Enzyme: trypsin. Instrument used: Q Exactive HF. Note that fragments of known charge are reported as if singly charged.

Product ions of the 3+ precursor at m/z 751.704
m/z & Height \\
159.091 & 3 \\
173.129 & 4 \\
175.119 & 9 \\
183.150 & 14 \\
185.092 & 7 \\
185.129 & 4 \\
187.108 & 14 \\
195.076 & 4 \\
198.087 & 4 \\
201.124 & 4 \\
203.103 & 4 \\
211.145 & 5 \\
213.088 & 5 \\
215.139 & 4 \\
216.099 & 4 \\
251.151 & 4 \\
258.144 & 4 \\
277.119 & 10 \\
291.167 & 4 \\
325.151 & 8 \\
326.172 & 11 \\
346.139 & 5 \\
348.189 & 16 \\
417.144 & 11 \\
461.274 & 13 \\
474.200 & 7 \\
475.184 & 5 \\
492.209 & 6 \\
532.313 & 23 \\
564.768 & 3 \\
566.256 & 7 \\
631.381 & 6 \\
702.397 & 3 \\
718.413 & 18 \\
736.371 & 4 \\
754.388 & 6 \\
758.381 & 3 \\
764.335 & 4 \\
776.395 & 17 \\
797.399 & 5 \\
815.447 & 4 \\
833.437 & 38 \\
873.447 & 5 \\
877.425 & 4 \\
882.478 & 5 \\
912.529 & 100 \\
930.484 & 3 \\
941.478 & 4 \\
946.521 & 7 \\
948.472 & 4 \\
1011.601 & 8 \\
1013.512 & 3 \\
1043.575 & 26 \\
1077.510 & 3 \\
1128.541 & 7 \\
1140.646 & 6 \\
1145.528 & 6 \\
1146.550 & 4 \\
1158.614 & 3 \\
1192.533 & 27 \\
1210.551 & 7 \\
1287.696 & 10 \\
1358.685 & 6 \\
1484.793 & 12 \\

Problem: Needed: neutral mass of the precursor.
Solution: The neutral mass is 2252.090 Da, from (m/z − 1.00728) × 3.

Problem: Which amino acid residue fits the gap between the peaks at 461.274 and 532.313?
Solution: The gap comes to 71.039. The residue that fits is alanine (A), residue mass 71.037.

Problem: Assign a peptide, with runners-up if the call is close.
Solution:
* ETGM[Oxidation]PIHIAEDPLDSVALGSGK (very strong)

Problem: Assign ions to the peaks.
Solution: 183.150: internal PI-CO | 185.129: internal IA | 187.108: y2-NH3 | 203.103: a2 | 211.145: internal PI | 213.088: b2-H2O | 251.151: internal IH | 258.144: y6-NH3++ | 291.167: y3 | 326.172: internal DPL | 348.189: y4 | 417.144: b4-H2O | 461.274: y5 | 532.313: y6 | 631.381: y7 | 718.413: y8 | 764.335: b7-H2O | 833.437: y9 | 877.425: b8-H2O | 946.521: y10 | 948.472: b9-H2O | 1043.575: y11 | 1077.510: b10-H2O | 1146.550: b11-CH4SO | 1158.614: y12 | 1192.533: b11-H2O | 1210.551: b11 | 1358.685: y14

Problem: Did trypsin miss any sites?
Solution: There are none.

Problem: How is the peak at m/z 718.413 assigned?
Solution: The ion y8 accounts for m/z 718.413: the last 8 residues (SVALGSGK), charge 1+.